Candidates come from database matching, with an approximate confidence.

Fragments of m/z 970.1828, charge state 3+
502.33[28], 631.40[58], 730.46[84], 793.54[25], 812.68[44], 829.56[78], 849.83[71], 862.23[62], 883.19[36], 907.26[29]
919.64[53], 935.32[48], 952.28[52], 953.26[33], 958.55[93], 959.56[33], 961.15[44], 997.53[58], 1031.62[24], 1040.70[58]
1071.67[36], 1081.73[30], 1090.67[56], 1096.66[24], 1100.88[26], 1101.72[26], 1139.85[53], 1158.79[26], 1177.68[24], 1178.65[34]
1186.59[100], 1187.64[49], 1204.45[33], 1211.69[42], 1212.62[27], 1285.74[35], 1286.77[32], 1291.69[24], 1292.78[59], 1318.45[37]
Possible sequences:
1. IVGKPVNPYQDPSDLVDIEVVEEVVR, probability 90%
Monoisotopic mass: 2907.5230 Da
Precursor mass error: +1.2 ppm
Intensity explained: 69%
Cleavages seen: 12 of 25
Neutral mass: 2907.527 Da
Residues the ladder does not order: I1-N7, P8-Q10, P12-L15, E23-V24, V25-R26
Fragment assignments: 502.33 is y4, 631.40 is y5, 730.46 is y6, 812.68 is b15(2+), 829.56 is y7, 849.83 is y15(2+), 862.23 is b16(2+), 907.26 is y16(2+), 919.64 is b17(2+), 958.55 is y8, 959.56 is y8 M+1, 1031.62 is b19-H2O(2+), 1040.70 is b19(2+), 1071.67 is y9, 1096.66 is b10, 1100.88 is y19(2+), 1139.85 is b21(2+), 1186.59 is y10, 1187.64 is y10 M+1, 1204.45 is b22(2+), 1211.69 is b11, 1212.62 is b11 M+1, 1285.74 is y11, 1286.77 is y11 M+1, 1291.69 is b12-NH3, 1318.45 is b24(2+)

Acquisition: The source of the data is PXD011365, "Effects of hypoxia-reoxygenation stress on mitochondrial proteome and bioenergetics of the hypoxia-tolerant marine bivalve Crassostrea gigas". Sample origin: Magallana gigas. The proteins were cleaved with trypsin. Fragments were measured at unit resolution, so match them within 0.5 m/z.